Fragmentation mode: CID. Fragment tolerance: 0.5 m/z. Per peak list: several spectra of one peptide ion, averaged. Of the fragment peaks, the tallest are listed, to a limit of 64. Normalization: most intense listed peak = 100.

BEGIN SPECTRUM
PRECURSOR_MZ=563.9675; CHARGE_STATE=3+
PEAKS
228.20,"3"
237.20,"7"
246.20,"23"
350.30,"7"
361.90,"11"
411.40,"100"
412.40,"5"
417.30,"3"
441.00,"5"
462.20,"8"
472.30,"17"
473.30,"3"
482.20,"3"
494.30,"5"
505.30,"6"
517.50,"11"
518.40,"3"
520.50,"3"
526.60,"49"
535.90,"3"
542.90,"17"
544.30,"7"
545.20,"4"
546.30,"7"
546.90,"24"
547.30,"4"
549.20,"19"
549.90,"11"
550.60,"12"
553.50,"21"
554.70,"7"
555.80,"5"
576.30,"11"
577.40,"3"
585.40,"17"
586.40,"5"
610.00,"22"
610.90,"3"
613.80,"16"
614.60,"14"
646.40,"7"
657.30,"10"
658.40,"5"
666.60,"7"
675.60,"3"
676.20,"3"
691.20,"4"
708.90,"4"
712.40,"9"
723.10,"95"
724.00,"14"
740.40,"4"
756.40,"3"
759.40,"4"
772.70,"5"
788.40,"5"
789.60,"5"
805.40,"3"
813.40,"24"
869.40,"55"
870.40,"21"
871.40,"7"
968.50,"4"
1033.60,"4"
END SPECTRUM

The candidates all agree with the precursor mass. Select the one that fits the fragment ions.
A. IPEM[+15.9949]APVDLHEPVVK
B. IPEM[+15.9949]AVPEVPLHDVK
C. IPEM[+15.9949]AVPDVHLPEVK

Option: C; peptide: IPEM[+15.9949]AVPDVHLPEVK. Tally of matched b and y ions: 9 for A, 10 for B and 16 for C.

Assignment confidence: 0.99
Peak identities:
* 246.20 = y2
* 472.30 = y4
* 585.40 = y5
* 361.90 = y6++
* 411.40 = y7++
* 1033.60 = y9
* 517.50 = y9++
* 740.40 = y13++
* 526.60 = y14+++
* 657.30 = b6
* 869.40 = b8
* 968.50 = b9
* 553.50 = b10++
* 610.00 = b11++
* 723.10 = b13++
* 228.20 = y2-H2O
* 473.30 = y4 isotope
* 586.40 = y5 isotope
* 870.40 = b8 isotope